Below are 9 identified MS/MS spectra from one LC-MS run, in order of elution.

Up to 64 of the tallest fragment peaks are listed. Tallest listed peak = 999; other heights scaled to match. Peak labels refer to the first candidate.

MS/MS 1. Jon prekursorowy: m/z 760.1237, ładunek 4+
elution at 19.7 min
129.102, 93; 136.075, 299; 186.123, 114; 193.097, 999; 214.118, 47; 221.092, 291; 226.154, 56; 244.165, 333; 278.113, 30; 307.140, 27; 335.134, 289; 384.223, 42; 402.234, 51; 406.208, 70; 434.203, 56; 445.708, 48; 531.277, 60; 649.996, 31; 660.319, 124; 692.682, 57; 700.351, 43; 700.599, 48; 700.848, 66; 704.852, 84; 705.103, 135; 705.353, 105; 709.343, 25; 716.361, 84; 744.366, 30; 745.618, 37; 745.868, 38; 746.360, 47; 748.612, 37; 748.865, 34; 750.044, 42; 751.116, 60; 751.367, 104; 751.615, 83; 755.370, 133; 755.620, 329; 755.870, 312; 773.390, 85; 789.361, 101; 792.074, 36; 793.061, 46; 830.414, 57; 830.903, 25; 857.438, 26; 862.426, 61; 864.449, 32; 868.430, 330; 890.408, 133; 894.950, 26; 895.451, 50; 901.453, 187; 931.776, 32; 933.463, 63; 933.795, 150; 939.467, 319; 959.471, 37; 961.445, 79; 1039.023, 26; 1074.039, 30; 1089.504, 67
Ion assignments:
y_2: 244.165
y_4: 402.234
y_5: 531.277
y_6: 660.319
y_7: 789.361
y_8: 890.408
y_8++: 445.708
y_9: 961.445
y_11: 1089.504
y_14++: 709.343
y_15++: 773.390
y_16++: 830.903
y_17++: 894.950
y_18++: 959.471
y_22+++: 792.074
y_23+++: 830.414
y_24+++: 868.430
y_25+++: 901.453
y_26+++: 939.467
y_26++++: 704.852
y_27++++: 745.618
b_2: 221.092
b_3: 335.134
b_4: 434.203
b_13++: 746.360
b_17+++: 649.996
b_19+++: 692.682
b_20++: 1074.039
b_20+++: 716.361
b_21+++: 750.044
b_22+++: 793.061
b_26+++: 931.776
y_1-H2O: 129.102
y_2-H2O: 226.154
y_4-H2O: 384.223
a_2: 193.097
a_3: 307.140
a_4: 406.208
p-H2O++++: 755.370
p-NH3++++: 755.620
int. NV-CO: 186.123
int. NV: 214.118
int. YN: 278.113
immonium Y: 136.075
y_26++++ iso1: 705.103
y_26++++ iso2: 705.353
y_27++++ iso1: 745.868
p-NH3++++ iso1: 755.870
y_17++ iso1: 895.451
First choice: GYNVNDEKAKEKDKKAEGAATEEEGTPK at M+1
How sure: 0.90

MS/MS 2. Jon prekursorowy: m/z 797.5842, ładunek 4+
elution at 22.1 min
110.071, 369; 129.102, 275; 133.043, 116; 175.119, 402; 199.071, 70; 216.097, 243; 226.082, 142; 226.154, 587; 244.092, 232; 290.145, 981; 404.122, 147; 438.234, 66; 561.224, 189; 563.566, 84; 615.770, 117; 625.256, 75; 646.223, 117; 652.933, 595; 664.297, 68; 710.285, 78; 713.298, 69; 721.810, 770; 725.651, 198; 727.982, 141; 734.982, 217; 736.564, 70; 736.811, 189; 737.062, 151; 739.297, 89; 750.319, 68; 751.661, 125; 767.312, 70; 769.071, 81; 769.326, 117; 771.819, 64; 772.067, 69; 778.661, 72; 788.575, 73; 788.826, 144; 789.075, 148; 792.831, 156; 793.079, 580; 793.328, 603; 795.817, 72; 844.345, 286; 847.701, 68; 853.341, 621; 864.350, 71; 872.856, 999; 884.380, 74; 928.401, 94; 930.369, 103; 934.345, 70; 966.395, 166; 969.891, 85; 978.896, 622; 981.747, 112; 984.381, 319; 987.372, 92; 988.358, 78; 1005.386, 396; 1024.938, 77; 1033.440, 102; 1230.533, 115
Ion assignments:
y_1: 175.119
y_2: 290.145
y_5: 625.256
y_6: 739.297
y_8: 853.341
y_9: 984.381
y_10++: 561.224
y_14++: 710.285
y_16++: 767.312
y_17++: 795.817
y_18++: 844.345
y_19++: 872.856
y_20++: 930.369
y_21++: 978.896
y_21+++: 652.933
y_23+++: 727.982
y_24+++: 751.661
y_26+++: 847.701
y_28+++: 928.401
y_29+++: 981.747
y_29++++: 736.564
b_2: 244.092
b_3: 404.122
b_5: 646.223
b_7: 934.345
b_8: 1005.386
b_10: 1230.533
b_10++: 615.770
b_11++: 664.297
b_12++: 721.810
b_13++: 750.319
b_17++: 884.380
b_21++: 1033.440
b_22+++: 734.982
b_23+++: 778.661
b_29+++: 966.395
y_19-NH3++: 864.350
y_21-H2O++: 969.891
b_2-H2O: 226.082
b_8-H2O: 987.372
b_8-NH3: 988.358
b_12-NH3++: 713.298
b_21-NH3++: 1024.938
a_2: 216.097
p-H2O++++: 792.831
p-NH3++++: 793.079
int. PK: 226.154
int. PKPD: 438.234
immonium H: 110.071
immonium C(cam): 133.043
y_29++++ iso1: 736.811
y_29++++ iso2: 737.062
p-NH3++++ iso1: 793.328
First choice: NEC[Carbamidomethyl]NQC[Carbamidomethyl]KAPKPDGPGGGPGGSHMGGNYGDDR at M+1
How sure: 0.90

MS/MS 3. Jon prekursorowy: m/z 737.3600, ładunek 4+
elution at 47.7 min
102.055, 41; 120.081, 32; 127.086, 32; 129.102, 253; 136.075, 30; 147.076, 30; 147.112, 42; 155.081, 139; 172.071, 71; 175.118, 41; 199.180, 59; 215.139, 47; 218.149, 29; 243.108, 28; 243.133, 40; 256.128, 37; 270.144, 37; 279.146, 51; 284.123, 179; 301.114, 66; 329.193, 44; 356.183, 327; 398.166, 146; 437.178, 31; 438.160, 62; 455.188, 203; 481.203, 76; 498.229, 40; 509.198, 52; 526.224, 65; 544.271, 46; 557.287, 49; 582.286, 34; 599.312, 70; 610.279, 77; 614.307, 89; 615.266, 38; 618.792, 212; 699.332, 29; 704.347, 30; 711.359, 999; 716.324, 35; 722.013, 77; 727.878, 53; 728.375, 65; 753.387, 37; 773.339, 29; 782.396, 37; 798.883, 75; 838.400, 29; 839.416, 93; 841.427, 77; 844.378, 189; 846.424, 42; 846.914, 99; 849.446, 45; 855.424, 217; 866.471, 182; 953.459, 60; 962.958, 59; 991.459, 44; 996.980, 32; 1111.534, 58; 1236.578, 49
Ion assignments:
y_1: 175.118
y_3: 329.193
y_5: 557.287
y_5++: 279.146
y_6: 614.307
y_7: 711.359
y_7++: 356.183
y_8: 782.396
y_9: 839.416
y_10: 953.459
y_13: 1236.578
y_13++: 618.792
b_2: 172.071
b_3: 301.114
b_6: 615.266
b_7: 716.324
b_8: 773.339
b_9: 844.378
b_12: 1111.534
b_17++: 798.883
b_18++: 855.424
b_21++: 996.980
b_23+++: 722.013
y_13-NH3++: 610.279
b_15-H2O++: 704.347
b_18-H2O++: 846.424
b_18-NH3++: 846.914
int. PG-CO: 127.086
int. PG: 155.081
int. NGA: 243.108
int. PGE: 284.123
int. PGEN: 398.166
int. PGENG: 455.188
int. PGENGA: 526.224
immonium E: 102.055
First choice: NGEKGETGAPGLKGENGLPGENGAPGPMGPR at M+1
How sure: 0.90

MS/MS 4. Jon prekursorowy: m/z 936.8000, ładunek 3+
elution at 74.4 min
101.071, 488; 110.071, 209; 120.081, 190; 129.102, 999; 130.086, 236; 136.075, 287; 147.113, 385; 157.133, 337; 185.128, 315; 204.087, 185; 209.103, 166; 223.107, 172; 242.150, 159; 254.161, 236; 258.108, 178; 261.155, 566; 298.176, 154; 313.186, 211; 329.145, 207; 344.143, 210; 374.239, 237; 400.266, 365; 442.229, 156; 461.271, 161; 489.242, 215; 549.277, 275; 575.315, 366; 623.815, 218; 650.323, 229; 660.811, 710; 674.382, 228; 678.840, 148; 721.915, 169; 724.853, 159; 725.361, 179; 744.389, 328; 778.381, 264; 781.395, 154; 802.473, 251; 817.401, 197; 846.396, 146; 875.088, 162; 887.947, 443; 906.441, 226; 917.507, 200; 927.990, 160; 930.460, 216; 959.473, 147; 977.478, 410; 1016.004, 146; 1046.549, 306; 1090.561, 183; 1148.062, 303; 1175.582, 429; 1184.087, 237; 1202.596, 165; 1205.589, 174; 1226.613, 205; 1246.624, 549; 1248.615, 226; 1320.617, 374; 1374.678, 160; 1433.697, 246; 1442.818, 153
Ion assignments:
y_1: 147.113
y_2: 261.155
y_3: 374.239
y_4: 461.271
y_5: 575.315
y_6: 674.382
y_7: 802.473
y_8: 917.507
y_9: 1046.549
y_10: 1175.582
y_11: 1246.624
y_11++: 623.815
y_12: 1374.678
y_13++: 744.389
y_20++: 1148.062
y_23+++: 875.088
b_2: 185.128
b_3: 313.186
b_4: 442.229
b_6: 650.323
b_7: 778.381
b_8: 906.441
b_9: 977.478
b_9++: 489.242
b_10: 1090.561
b_11: 1205.589
b_12: 1320.617
b_12++: 660.811
b_13: 1433.697
y_1-H2O: 129.102
y_1-NH3: 130.086
y_12-H2O++: 678.840
b_9-H2O: 959.473
a_2: 157.133
p-H2O+++: 930.460
int. AH: 209.103
int. LQ: 242.150
int. QE: 258.108
int. QEA: 329.145
int. LDD: 344.143
immonium Q: 101.071
immonium H: 110.071
First choice: ALQEAHQQALDDLQAEEDKVNSLNK at M+1
How sure: 0.90

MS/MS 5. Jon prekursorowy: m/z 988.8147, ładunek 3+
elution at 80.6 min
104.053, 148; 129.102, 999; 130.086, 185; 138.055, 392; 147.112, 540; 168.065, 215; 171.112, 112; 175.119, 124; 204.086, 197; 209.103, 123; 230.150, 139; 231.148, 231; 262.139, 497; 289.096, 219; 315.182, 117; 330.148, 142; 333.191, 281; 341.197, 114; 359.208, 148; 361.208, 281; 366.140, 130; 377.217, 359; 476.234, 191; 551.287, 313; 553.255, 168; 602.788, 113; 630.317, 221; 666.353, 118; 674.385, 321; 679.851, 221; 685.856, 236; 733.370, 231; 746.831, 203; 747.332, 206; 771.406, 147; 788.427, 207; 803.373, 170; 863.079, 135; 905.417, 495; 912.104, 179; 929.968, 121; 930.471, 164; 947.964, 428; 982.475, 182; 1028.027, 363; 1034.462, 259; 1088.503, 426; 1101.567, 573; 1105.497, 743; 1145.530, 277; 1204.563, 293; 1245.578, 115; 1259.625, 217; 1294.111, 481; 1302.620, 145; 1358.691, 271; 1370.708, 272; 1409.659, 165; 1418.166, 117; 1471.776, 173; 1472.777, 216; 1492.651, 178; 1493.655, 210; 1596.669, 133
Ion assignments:
y_1: 147.112
y_2: 262.139
y_3: 361.208
y_4: 476.234
y_6: 733.370
y_8: 905.417
y_9: 1034.462
y_10: 1105.497
y_10++: 553.255
y_11: 1204.563
y_11++: 602.788
y_13: 1492.651
y_13++: 746.831
y_14++: 803.373
y_20++: 1088.503
y_21++: 1145.530
y_23++: 1245.578
y_24++: 1294.111
y_24+++: 863.079
y_25+++: 912.104
y_26++: 1418.166
b_2: 230.150
b_3: 377.217
b_6: 674.385
b_7: 788.427
b_12: 1259.625
b_12++: 630.317
b_13: 1358.691
b_13++: 679.851
b_14: 1471.776
b_17++: 929.968
y_1-H2O: 129.102
y_1-NH3: 130.086
y_26-NH3++: 1409.659
b_3-H2O: 359.208
b_7-NH3: 771.406
p-H2O+++: 982.475
int. VA: 171.112
int. C[Carbamidomethyl]Q: 289.096
y_13++ iso1: 747.332
b_17++ iso1: 930.471
b_14 iso1: 1472.777
y_13 iso1: 1493.655
First choice: KTFPTVNPSTGEVIC[Carbamidomethyl]QVAEGDKEDVDK at M+1
How sure: 0.90

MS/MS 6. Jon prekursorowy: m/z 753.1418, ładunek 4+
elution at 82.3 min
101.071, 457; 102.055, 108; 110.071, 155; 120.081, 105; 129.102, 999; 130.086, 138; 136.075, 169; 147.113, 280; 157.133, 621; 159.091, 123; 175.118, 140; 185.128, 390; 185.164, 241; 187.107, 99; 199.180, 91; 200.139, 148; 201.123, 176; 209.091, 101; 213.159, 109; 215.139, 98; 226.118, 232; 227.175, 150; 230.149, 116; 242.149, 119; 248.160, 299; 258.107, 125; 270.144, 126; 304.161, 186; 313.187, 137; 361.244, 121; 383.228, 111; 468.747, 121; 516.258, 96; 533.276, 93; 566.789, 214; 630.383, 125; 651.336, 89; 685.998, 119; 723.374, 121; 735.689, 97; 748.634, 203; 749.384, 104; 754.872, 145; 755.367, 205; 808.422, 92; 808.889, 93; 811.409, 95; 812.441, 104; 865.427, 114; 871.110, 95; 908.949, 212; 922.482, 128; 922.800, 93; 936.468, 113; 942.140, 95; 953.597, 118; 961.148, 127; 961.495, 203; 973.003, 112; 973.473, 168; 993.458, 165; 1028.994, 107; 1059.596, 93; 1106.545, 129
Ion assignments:
y_1: 147.113
y_2: 248.160
y_3: 361.244
y_9: 1059.596
y_16++: 922.482
y_17++: 973.003
b_2: 200.139
b_7: 808.422
b_7+++: 270.144
b_8++: 468.747
b_13++: 754.872
b_14++: 811.409
y_1-H2O: 129.102
y_1-NH3: 130.086
y_2-H2O: 230.149
p-NH3++++: 748.634
int. ALQ: 313.187
immonium Q: 101.071
immonium E: 102.055
immonium H: 110.071
b_13++ iso1: 755.367
First choice: KALQETHQQTLDDLQAEEDKVNILTK at M+1
How sure: 0.85

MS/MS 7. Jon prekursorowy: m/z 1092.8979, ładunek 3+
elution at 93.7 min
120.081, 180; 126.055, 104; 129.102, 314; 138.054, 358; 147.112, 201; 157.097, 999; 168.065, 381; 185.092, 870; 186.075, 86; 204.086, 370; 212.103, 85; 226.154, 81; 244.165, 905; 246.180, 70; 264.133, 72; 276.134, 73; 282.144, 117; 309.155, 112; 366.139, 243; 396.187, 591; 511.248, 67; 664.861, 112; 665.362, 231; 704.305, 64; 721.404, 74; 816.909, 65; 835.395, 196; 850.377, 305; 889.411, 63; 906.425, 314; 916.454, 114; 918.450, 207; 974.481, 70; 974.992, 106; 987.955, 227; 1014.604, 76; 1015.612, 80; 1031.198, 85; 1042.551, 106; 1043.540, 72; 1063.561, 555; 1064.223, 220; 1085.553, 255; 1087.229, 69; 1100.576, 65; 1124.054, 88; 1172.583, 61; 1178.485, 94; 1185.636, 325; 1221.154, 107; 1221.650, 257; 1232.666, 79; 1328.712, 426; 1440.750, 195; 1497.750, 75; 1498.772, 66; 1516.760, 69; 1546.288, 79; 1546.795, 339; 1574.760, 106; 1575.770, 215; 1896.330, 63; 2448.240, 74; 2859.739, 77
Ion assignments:
y_1: 147.112
y_2: 244.165
y_12: 1328.712
y_12++: 664.861
y_13++: 721.404
y_22++: 1185.636
y_23++: 1221.154
y_27++: 1440.750
y_29++: 1546.288
y_30+++: 1063.561
b_2: 185.092
b_3: 282.144
b_4: 396.187
b_8: 835.395
b_9: 906.425
b_19++: 974.481
b_29++: 1516.760
y_1-H2O: 129.102
y_2-H2O: 226.154
b_3-H2O: 264.133
b_7-H2O: 704.305
b_9-NH3: 889.411
a_2: 157.097
int. PN: 212.103
int. PPN: 309.155
int. PDNIA: 511.248
immonium F: 120.081
y_12++ iso1: 665.362
y_23++ iso1: 1221.650
y_29++ iso1: 1546.795
First choice: SPPNPDNIAPGYSGPLKEIPPEKFNTTAVPK at M+1
How sure: 0.90

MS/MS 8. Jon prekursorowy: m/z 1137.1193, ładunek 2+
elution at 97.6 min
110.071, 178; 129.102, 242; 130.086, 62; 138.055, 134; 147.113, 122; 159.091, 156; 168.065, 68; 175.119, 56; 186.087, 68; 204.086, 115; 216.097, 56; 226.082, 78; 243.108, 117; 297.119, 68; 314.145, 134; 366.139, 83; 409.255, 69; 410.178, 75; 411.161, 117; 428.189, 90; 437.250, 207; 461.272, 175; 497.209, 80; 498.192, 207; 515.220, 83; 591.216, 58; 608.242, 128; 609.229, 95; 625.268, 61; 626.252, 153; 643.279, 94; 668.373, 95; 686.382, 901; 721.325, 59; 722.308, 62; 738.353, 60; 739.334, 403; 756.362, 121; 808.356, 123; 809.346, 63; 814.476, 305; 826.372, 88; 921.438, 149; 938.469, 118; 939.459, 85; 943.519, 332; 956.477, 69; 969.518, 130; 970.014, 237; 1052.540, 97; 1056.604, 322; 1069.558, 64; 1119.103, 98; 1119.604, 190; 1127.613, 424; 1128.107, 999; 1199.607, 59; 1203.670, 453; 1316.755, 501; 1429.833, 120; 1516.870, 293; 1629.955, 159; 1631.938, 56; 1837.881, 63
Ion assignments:
y_1: 147.113
y_5: 461.272
y_7: 686.382
y_8: 814.476
y_9: 943.519
y_10: 1056.604
y_11: 1203.670
y_12: 1316.755
y_13: 1429.833
y_14: 1516.870
y_15: 1629.955
b_2: 243.108
b_3: 314.145
b_4: 428.189
b_5: 515.220
b_6: 643.279
b_7: 756.362
b_9: 956.477
b_10: 1069.558
y_1-H2O: 129.102
y_1-NH3: 130.086
y_7-H2O: 668.373
b_2-NH3: 226.082
b_3-NH3: 297.119
b_4-H2O: 410.178
b_4-NH3: 411.161
b_5-H2O: 497.209
b_5-NH3: 498.192
b_6-H2O: 625.268
b_6-NH3: 626.252
b_7-H2O: 738.353
b_7-NH3: 739.334
b_8-NH3: 826.372
b_9-H2O: 938.469
b_9-NH3: 939.459
b_10-NH3: 1052.540
b_11-NH3: 1199.607
p-H2O++: 1127.613
p-NH3++: 1128.107
int. NA: 186.087
int. SQ: 216.097
First choice: QNANSQLSILFIEKPQGGTVK at M+1
How sure: 0.90

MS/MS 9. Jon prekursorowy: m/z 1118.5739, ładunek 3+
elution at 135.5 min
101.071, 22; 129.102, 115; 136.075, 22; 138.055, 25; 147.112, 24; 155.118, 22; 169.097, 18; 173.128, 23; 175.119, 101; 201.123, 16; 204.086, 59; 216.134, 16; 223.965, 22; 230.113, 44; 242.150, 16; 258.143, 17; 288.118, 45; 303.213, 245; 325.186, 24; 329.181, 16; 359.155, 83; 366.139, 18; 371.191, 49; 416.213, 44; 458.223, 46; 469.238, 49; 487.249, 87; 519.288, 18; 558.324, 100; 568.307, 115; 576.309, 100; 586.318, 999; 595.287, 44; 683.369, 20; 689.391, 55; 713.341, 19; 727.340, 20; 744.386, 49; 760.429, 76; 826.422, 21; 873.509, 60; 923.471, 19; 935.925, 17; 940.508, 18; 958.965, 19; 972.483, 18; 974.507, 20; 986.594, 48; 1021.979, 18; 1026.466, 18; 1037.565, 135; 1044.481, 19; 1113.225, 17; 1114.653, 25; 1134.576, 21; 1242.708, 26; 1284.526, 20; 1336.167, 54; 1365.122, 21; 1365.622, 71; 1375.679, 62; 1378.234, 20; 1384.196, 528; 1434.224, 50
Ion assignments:
y_1: 175.119
y_2: 303.213
y_5: 576.309
y_6: 689.391
y_7: 760.429
y_8: 873.509
y_9: 986.594
y_10: 1114.653
y_11: 1242.708
y_24++: 1384.196
b_2: 216.134
b_4: 416.213
b_5: 487.249
b_6: 586.318
b_7: 683.369
y_24-NH3++: 1375.679
b_5-H2O: 469.238
b_6-H2O: 568.307
a_6: 558.324
int. LS-CO: 173.128
int. LS: 201.123
int. IQ: 242.150
int. SEA: 288.118
int. SEAA: 359.155
int. EAAV: 371.191
int. PPWVD: 595.287
immonium Q: 101.071
First choice: KSEAAVPPWVDTNDEETIQQQILALSADKR at M+1
How sure: 0.90

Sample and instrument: The sample derives from Homo sapiens. Experimental condition: method: strong cation exchange fractionation; extract: strong cation exchange peptide fraction; fraction: SCX fraction 5. Proteins were cut into peptides with trypsin. Fragment ions were generated by HCD.